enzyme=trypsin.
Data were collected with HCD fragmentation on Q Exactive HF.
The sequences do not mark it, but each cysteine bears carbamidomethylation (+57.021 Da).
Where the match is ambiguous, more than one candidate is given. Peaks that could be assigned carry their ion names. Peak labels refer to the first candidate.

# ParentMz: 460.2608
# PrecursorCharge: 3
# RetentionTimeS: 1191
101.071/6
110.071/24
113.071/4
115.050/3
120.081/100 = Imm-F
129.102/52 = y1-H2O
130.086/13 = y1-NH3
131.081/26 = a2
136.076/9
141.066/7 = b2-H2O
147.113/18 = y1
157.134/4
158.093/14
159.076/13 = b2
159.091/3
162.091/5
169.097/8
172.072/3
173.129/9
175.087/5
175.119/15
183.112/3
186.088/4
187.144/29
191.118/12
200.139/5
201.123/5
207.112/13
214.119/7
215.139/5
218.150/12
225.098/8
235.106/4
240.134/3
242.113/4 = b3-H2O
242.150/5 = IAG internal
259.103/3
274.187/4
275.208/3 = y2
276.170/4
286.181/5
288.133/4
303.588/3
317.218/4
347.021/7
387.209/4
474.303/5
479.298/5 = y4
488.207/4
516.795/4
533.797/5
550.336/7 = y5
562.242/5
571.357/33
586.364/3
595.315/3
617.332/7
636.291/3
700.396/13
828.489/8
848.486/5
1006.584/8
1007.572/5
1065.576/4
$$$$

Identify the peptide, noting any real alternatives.
SATISAANIAGFKK
Est. probability: 0.99
Other contenders: -

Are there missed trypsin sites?
Missed cleavages: 1; C-terminal to K13.